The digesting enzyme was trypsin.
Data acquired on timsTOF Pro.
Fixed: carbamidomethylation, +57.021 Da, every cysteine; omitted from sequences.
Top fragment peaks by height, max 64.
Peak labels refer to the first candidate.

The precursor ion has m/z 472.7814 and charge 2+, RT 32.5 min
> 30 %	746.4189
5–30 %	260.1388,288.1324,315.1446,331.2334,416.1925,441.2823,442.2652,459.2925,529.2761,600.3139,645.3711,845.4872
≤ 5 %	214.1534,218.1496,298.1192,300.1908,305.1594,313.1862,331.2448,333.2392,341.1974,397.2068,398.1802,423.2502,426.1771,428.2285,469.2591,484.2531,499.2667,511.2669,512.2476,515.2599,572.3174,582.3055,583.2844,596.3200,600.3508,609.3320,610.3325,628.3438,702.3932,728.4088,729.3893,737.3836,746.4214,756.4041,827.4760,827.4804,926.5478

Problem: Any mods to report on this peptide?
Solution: No, none.

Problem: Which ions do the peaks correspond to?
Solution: 218.1496 [y2]; 331.2334 [y3]; 459.2925 [y4]; 645.3711 [y5]; 746.4189 [y6]; 845.4872 [y7]; 423.2502 [y7 2+]; 300.1908 [b3]; 441.2823 [y4-H2O]; 442.2652 [y4-NH3]; 628.3438 [y5-NH3]; 728.4088 [y6-H2O]; 729.3893 [y6-NH3]; 827.4760 [y7-H2O]; 596.3200 [b5-H2O]; 260.1388 [int. TW-CO]; 288.1324 [int. TW]; 313.1862 [int. QLA]; 315.1446 [int. WQ]; 398.1802 [int. TWQ-H2O]; 416.1925 [int. TWQ]; 428.2285 [int. WQL]; 499.2667 [int. WQLA]; 515.2599 [int. VTWQ]; 529.2761 [int. TWQL]

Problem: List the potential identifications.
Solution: VVTWQLAK, probability 0.99

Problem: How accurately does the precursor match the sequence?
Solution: The calculated value is m/z 472.7818, and the resulting error is -0.9 ppm.

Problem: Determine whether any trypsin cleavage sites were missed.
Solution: There are none.

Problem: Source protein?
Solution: Large ribosomal subunit protein uL4 (rplD, B8H4D5), residues 36 to 43.

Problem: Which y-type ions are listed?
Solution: y2, y3, y4, y5, y6 and y7.